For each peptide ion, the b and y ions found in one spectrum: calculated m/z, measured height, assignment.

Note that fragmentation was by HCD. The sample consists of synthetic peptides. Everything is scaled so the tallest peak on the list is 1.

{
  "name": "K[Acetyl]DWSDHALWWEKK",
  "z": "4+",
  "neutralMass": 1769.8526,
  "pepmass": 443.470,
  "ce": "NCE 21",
  "msms": {"138.108": [0.24, "y2(2+)"], "147.113": [0.12, "y1"], "275.208": [0.24, "y2"], "286.140": [0.51, "b2"], "295.668": [0.18, "y4(2+)"], "366.535": [0.55, "y8(3+)"], "388.708": [0.17, "y5(2+)"], "394.517": [0.15, "b9(3+)"], "404.250": [0.49, "y3"], "406.172": [0.44, "b6(2+)"], "433.888": [0.30, "y10(3+)"], "441.691": [0.42, "b7(2+)"], "445.250": [0.23, "y6(2+)"], "456.544": [0.08, "b10(3+)"], "472.219": [0.08, "b3"], "480.769": [0.58, "y7(2+)"], "495.914": [0.88, "y11(3+)"], "498.233": [0.25, "b8(2+)"], "534.256": [0.94, "y12(3+)"], "542.256": [0.10, "b12(3+)"], "549.298": [0.27, "y8(2+)"], "590.330": [0.49, "y4"], "591.272": [0.12, "b9(2+)"], "606.812": [0.14, "y9(2+)"], "650.328": [1.00, "y10(2+)"], "674.278": [0.18, "b5"], "684.312": [0.04, "b10(2+)"], "748.833": [0.13, "b11(2+)"], "776.409": [0.14, "y5"], "882.374": [0.04, "b7"], "995.458": [0.21, "b8"], "1181.537": [0.03, "b9"]}
}

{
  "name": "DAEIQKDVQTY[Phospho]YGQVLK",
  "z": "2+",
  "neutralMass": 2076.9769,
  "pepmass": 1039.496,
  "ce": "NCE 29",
  "msms": {"147.113": [0.18, "y1"], "187.071": [0.15, "b2"], "260.197": [0.44, "y2"], "316.114": [1.00, "b3"], "359.265": [0.23, "y3"], "429.198": [0.36, "b4"], "487.324": [0.09, "y4"], "544.345": [0.23, "y5"], "557.257": [0.15, "b5"], "685.352": [0.07, "b6"], "686.295": [0.15, "b11(2+)"], "707.409": [0.28, "y6"], "761.371": [0.31, "y12(2+)"], "767.827": [0.03, "b12(2+)"], "796.337": [0.13, "b13(2+)"], "800.378": [0.45, "b7"], "825.400": [0.16, "y13(2+)"], "860.367": [0.13, "b14(2+)"], "881.942": [0.44, "y14(2+)"], "899.447": [0.44, "b8"], "909.901": [0.19, "b15(2+)"], "946.464": [0.17, "y15(2+)"], "950.438": [0.27, "y7"], "981.982": [0.53, "y16(2+)"], "1027.505": [0.25, "b9"], "1051.486": [0.53, "y8"], "1128.553": [0.13, "b10"], "1179.545": [0.15, "y9"], "1278.613": [0.50, "y10"], "1371.583": [0.17, "b11"], "1393.640": [0.90, "y11"], "1521.735": [0.42, "y12"], "1534.646": [0.09, "b12"], "1591.668": [0.04, "b13"], "1719.726": [0.09, "b14"], "1818.795": [0.14, "b15"], "1931.879": [0.03, "b16"]}
}

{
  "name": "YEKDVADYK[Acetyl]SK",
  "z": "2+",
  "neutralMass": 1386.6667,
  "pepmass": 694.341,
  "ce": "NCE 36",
  "msms": {"147.113": [0.27, "y1"], "234.145": [0.57, "y2"], "293.113": [0.24, "b2"], "404.250": [0.71, "y3"], "421.208": [0.23, "b3"], "536.235": [0.55, "b4"], "548.288": [0.36, "y9(2+)"], "567.314": [0.91, "y4"], "635.304": [0.11, "b5"], "682.341": [0.51, "y5"], "706.341": [0.09, "b6"], "753.378": [0.95, "y6"], "821.368": [0.10, "b7"], "852.446": [0.61, "y7"], "967.473": [1.00, "y8"], "984.431": [0.04, "b8"], "1095.568": [0.37, "y9"], "1224.611": [0.05, "y10"]}
}